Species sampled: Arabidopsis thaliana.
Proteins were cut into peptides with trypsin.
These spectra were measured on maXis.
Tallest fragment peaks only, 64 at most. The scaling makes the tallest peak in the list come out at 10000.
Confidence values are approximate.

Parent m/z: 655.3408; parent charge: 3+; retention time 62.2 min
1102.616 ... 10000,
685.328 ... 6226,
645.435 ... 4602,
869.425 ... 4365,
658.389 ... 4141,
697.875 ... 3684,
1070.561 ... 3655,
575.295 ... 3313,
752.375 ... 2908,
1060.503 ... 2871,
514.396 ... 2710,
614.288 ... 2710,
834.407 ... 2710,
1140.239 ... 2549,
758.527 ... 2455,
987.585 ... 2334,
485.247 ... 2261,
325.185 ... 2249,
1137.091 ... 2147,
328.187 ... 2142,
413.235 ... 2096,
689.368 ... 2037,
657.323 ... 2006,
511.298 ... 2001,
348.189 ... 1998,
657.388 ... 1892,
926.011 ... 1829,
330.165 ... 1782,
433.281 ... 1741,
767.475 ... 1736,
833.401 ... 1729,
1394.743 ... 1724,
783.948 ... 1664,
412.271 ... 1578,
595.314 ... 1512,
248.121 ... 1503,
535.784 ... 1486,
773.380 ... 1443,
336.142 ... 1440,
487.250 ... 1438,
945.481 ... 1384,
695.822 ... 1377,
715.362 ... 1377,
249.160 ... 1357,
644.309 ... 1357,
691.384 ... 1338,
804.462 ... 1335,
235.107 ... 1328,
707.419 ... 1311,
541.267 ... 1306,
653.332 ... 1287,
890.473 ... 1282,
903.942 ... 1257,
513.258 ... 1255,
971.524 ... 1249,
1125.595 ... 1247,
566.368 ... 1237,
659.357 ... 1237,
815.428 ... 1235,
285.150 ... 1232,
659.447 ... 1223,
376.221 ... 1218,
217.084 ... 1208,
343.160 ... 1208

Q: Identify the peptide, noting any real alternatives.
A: LLAYISDKDLFAEFYR
Conf.: confident
Other candidates: none

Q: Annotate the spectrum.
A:
  485.25 y3
  614.29 y4
  685.33 y5
  752.38 y12++
  869.43 y14++
  945.48 y7
  1060.50 y8

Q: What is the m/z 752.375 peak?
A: That peak, m/z 752.375, is y12++: the last 12 residues (ISDKDLFAEFYR), charge 2+.

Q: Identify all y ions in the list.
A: y3, y4, y5, y7, y8, y12 and y14.

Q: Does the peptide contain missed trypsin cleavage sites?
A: Missed sites: 1, after K8.

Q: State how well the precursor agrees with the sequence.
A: The error is -4.3 ppm relative to the theoretical m/z of 655.3436.